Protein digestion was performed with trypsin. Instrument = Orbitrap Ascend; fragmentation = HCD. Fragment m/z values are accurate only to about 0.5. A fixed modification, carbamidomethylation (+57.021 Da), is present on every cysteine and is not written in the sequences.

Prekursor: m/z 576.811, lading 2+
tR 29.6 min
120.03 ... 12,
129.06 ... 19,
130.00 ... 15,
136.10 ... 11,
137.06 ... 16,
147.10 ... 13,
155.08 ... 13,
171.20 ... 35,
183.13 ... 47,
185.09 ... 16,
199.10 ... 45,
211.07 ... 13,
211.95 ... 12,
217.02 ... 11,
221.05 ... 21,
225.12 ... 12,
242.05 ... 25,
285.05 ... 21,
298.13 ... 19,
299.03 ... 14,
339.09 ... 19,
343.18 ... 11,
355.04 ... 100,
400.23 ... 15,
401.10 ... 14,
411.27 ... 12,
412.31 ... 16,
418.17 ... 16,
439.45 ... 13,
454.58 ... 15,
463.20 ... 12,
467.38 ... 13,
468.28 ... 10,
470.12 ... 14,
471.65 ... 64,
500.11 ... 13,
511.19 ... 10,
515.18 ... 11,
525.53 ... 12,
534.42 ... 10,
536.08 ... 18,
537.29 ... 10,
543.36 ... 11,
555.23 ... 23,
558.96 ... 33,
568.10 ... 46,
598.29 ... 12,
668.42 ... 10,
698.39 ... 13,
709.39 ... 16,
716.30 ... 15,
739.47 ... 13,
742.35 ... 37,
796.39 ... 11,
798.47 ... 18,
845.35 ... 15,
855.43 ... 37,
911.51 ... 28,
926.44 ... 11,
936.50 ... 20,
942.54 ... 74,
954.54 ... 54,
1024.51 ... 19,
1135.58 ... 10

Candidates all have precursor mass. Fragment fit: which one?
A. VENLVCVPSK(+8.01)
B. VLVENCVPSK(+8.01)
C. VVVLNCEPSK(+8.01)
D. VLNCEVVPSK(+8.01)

It is C, VVVLNCEPSK(+8.01). The b and y ions that match come to 8 for A, 6 for B, 12 for C and 5 for D.

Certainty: 99%
Interpreted peaks:
* 137.06 = y1-H2O
* 155.08 = y1
* 171.20 = a2
* 199.10 = b2
* 225.12 = y2-NH3
* 242.05 = y2
* 298.13 = b3
* 339.09 = y3
* 411.27 = b4
* 568.10 = precursor-H2O++
* 668.42 = b6-NH3
* 742.35 = y6
* 796.39 = b7-H2O
* 855.43 = y7
* 911.51 = b8
* 936.50 = y8-H2O
* 954.54 = y8